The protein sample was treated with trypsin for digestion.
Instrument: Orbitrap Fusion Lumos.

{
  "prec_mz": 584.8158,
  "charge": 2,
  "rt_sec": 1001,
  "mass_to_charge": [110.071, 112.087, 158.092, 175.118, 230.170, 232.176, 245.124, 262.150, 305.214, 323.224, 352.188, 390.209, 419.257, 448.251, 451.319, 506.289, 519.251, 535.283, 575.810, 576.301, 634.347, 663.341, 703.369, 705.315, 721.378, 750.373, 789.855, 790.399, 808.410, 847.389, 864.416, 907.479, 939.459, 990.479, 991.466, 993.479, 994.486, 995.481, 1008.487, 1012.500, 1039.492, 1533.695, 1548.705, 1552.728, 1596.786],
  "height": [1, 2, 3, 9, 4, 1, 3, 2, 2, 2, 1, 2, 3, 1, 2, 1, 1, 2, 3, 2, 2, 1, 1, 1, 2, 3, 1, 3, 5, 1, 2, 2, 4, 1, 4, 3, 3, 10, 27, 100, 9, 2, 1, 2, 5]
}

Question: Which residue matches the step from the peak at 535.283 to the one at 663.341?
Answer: Measured gap 128.058 versus residue mass 128.059: a match to glutamine (Q).

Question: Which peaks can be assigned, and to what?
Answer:
| m/z | ion |
|---|---|
| 175.118 | y1 |
| 262.150 | y2 |
| 448.251 | y4 |
| 535.283 | y5 |
| 663.341 | y6 |
| 750.373 | y7 |
| 419.257 | b1 |
| 506.289 | b2 |
| 634.347 | b3 |
| 721.378 | b4 |
| 808.410 | b5 |
| 907.479 | b6 |
| 158.092 | y1-NH3 |
| 245.124 | y2-NH3 |
| 703.369 | b4-H2O |
| 790.399 | b5-H2O |
| 575.810 | prec-H2O++ |
| 576.301 | prec-NH3++ |
| 112.087 | imm(R-NH3) |
| 305.214 | intact tag |

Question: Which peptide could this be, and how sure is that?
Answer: [+304.2071]-NSQSSVSR [confident]

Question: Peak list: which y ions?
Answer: y1, y2, y4, y5, y6 and y7.

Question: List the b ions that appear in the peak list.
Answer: b1, b2, b3, b4, b5 and b6.

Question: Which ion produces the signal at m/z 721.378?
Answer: For m/z 721.378, the assignment is b4: the first 4 residues (NSQS), charge 1+.